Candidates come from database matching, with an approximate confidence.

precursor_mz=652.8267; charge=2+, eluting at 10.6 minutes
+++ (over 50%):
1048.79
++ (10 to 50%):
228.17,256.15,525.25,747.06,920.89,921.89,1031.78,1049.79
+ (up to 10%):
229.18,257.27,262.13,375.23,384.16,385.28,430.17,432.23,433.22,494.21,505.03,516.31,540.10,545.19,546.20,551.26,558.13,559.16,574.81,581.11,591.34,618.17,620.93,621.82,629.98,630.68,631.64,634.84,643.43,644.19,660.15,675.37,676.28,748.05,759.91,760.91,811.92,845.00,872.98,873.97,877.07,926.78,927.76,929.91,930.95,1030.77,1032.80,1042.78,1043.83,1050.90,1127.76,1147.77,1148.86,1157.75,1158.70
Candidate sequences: {"[Carbamidomethyl]-VVQC[Propionamide]SDLGLDK": 0.80}
Annotated peaks: 262.13 y2; 375.23 y3; 432.23 y4; 545.19 y5; 660.15 y6; 747.06 y7; 525.25 y9++; 574.81 y10++; 256.15 b2; 384.16 b3; 558.13 b4; 516.31 y9-H2O++; 540.10 b4-H2O; 228.17 a2; 385.28 b3 iso1; 433.22 y4 iso1; 546.20 y5 iso1; 559.16 b4 iso1; 748.05 y7 iso1

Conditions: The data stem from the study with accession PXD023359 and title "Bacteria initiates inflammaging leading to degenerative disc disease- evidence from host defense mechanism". Sample source (organism): Homo sapiens. Enzyme used for proteolysis: trypsin. Acquisition: CID on LTQ Orbitrap Velos. MS2 resolution: low (0.5 m/z tolerance).